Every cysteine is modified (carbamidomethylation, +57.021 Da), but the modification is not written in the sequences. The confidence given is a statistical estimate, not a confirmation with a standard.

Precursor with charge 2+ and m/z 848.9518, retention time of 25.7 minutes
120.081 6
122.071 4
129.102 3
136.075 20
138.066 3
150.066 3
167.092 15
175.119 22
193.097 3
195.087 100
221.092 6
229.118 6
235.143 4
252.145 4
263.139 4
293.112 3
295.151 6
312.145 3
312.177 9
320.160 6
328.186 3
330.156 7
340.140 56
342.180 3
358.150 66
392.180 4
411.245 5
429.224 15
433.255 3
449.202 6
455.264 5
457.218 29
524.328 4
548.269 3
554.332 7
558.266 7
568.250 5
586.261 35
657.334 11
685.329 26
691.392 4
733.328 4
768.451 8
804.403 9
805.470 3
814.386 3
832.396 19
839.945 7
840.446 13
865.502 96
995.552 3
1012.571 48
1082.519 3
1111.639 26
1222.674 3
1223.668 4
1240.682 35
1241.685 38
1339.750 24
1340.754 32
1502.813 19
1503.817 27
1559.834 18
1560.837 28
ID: HGYVEVFPPFLVHR (prob. 99%)
Mods: none; Chemical formula: C83H117N21O18; Precursor mass error: +0.3 ppm; Bonds covered: 12 of 13; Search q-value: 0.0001; Protein match: Serine--tRNA ligase (serS, A3DI04); Residues: 188-201; Observed mass: 1695.889 Da
Peaks accounted for:
120.081 6 imm(F)
122.071 4 ?
129.102 3 ?
136.075 20 imm(Y)
138.066 3 ?
150.066 3 ?
167.092 15 a2
175.119 22 y1
193.097 3 internal-GY-CO
195.087 100 b2
221.092 6 internal-GY
229.118 6 internal-VE
235.143 4 internal-YV-CO
252.145 4 ?
263.139 4 internal-YV
293.112 3 ?
295.151 6 y2-NH3
312.145 3 ?
312.177 9 y2
320.160 6 internal-GYV
328.186 3 internal-VEV
330.156 7 a3
340.140 56 b3-H2O
342.180 3 internal-FPP
358.150 66 b3
392.180 4 internal-YVE
411.245 5 y3
429.224 15 a4
433.255 3 y7^2
449.202 6 internal-GYVE
455.264 5 internal-PPFL
457.218 29 b4
524.328 4 y4
548.269 3 ?
554.332 7 internal-PPFLV
558.266 7 a5
568.250 5 b5-H2O
586.261 35 b5
657.334 11 a6
685.329 26 b6
691.392 4 internal-PPFLVH
733.328 4 ?
768.451 8 y6
804.403 9 a7
805.470 3 ?
814.386 3 b7-H2O
832.396 19 b7
839.945 7 parent-H2O^2
840.446 13 parent-H2O^2 13C
865.502 96 y7
995.552 3 y8-NH3
1012.571 48 y8
1082.519 3 ?
1111.639 26 y9
1222.674 3 y10-H2O
1223.668 4 y10-H2O 13C
1240.682 35 y10
1241.685 38 y10 13C
1339.750 24 y11
1340.754 32 y11 13C
1502.813 19 y12
1503.817 27 y12 13C
1559.834 18 y13
1560.837 28 y13 13C

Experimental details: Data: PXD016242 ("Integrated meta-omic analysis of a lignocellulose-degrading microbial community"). Sample conditions: organism: SEM1b microbial consortium (Ruminiclostridium thermocellum, Coprothermobacter proteolyticus, Methanothermobacter thermautotrophicus and others); material: cells from culture; medium: spruce cellulose medium; time: 18 h. The proteins had been digested by trypsin. Peptides were fragmented with HCD and the spectra were recorded on Q Exactive.